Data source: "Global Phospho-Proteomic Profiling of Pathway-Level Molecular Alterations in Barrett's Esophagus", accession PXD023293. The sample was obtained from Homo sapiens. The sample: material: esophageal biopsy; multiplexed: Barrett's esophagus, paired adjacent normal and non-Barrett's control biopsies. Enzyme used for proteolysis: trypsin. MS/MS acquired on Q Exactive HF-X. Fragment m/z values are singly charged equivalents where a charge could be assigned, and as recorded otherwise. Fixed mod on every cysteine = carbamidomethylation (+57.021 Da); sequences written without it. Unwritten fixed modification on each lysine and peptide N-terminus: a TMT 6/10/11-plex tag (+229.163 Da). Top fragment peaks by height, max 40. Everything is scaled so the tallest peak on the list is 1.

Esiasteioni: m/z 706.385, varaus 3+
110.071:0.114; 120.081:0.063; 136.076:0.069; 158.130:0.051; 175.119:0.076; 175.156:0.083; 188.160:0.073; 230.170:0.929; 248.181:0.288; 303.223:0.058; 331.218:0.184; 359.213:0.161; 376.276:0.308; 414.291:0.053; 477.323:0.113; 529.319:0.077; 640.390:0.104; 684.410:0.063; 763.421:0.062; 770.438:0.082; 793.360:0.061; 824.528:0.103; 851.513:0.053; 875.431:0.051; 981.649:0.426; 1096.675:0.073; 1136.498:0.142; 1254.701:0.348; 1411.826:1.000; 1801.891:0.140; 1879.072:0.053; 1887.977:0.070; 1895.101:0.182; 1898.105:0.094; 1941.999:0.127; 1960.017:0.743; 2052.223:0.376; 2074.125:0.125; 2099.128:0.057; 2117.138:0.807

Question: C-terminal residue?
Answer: Lysine, symbol K.

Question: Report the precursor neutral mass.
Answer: In daltons, 2116.133, from (m/z − 1.00728) × 3.

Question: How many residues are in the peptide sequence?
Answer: The peptide is 12 residues long.

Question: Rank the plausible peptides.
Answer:
#1 TMQ[+0.9840]DSVEDFKTK, probability 0.90

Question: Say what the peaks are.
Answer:
- immonium F, 120.08
- tag ion, 230.17
- a1, 303.22
- b1, 331.22
- y1, 376.28
- y2, 477.32
- b5, 793.36
- y4, 981.65
- y5, 1096.68
- b8, 1136.50
- y8, 1411.83
- precursor, 2117.14

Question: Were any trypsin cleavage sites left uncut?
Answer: 1 (after K10).

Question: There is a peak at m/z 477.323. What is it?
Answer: At m/z 477.323 the ion is y2, which denotes the last 2 residues (TK), charge 1+.